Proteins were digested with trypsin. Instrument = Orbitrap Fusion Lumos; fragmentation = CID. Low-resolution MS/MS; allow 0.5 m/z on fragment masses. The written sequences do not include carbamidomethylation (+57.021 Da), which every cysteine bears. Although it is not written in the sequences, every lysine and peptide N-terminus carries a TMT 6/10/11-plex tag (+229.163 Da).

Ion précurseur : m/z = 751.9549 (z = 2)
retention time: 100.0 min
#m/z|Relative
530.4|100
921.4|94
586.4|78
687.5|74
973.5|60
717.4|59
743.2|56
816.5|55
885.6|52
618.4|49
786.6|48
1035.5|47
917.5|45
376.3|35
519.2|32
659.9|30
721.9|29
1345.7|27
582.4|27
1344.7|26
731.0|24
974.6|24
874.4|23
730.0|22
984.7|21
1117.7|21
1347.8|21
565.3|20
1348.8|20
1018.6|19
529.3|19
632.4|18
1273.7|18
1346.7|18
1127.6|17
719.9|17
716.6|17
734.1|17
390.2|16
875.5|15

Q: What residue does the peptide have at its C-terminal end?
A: Lysine (K).

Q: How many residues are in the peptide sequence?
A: 9 amino acid residues.

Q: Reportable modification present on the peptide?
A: No modifications to list.

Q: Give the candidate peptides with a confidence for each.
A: {"CEVVVTPLK": "near certain, 99%"}

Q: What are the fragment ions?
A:
mz,ion
586.4,y3
687.5,y4
717.4,b4
743.2,p-H2O 2+
816.5,b5
885.6,y6
618.4,b3
786.6,y5
917.5,b6
376.3,y1
519.2,b2
984.7,y7
1127.6,b8
390.2,b1

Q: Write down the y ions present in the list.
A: y1, y3, y4, y5, y6 and y7.

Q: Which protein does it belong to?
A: Natural cytotoxicity triggering receptor 3 ligand 1 (NCR3LG1, Q68D85), residues 122 to 130.